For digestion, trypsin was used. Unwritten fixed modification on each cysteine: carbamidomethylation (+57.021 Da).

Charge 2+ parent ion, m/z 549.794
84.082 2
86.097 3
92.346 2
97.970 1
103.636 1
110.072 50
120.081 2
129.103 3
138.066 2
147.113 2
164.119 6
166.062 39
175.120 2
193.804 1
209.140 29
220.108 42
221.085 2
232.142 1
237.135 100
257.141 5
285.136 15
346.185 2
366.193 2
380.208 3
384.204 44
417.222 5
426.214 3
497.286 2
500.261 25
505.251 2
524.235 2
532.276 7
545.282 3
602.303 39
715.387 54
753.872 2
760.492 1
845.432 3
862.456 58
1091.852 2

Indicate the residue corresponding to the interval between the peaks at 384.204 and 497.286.
That is a gap of 113.082, so it matches leucine or isoleucine (L/I) (residue mass 113.084).

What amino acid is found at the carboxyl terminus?
The residue is arginine (R).

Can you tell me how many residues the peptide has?
Peptide length = 10 residues.

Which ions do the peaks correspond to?
175.12 = y1+; 232.14 = y2+; 346.19 = y3+; 417.22 = y4+; 545.28 = y5+; 602.30 = y6+; 715.39 = y7+; 862.46 = y8+; 500.26 = y9++; 237.14 = b2+; 384.20 = b3+; 497.29 = b4+; 845.43 = y8-NH3+; 366.19 = b3-H2O+; 209.14 = a2+; 257.14 = internal HF-CO; 285.14 = internal HF; 86.10 = L/I immonium; 110.07 = H immonium; 120.08 = F immonium

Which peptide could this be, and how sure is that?
VHFLGQANGR, 99%

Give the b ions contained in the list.
b2, b3 and b4.